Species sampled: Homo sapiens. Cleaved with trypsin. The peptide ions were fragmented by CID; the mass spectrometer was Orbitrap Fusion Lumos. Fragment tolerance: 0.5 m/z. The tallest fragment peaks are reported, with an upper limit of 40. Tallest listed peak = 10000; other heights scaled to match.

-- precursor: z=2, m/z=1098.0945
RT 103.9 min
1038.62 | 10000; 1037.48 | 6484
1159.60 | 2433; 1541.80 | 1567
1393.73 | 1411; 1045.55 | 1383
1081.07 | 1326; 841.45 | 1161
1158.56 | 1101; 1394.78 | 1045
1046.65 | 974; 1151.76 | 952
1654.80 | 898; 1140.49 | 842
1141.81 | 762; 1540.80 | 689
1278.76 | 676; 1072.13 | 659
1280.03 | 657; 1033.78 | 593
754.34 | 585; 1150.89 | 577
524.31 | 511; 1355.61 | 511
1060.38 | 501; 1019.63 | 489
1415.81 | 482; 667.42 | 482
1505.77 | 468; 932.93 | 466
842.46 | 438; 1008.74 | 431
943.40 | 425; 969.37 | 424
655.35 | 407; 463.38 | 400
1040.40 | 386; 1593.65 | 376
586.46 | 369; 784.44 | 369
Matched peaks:
463.38  y2
667.42  y4
754.34  y5
841.45  y6
1037.48  y8
1278.76  y10
1393.73  y11
1540.80  y12
1033.78  y17++
655.35  b6
1045.55  b9
1158.56  b10
1019.63  y8-H2O
524.31  b5-H2O
784.44  b7-H2O
1140.49  b10-H2O
842.46  y6 M+1
1046.65  b9 M+1
1394.78  y11 M+1
Matches: {"EEGLILFDQIPVSSGFSK[TMT6plex]": 0.99}
Modifications: a TMT 6/10/11-plex tag on K18 | Chemical formula: C98[13C]4H160N21[15N]O31 | Theoretical neutral mass: 2194.1724 Da | Share of listed intensity explained: 45% | Bond coverage: 10 of 17 | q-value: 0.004 | Protein match: Mucin-5B (MUC5B, Q9HC84) | Position in protein: 5156-5173 | Order taken from the database: E2-L6, P11-V12, G15-F16, S17-K18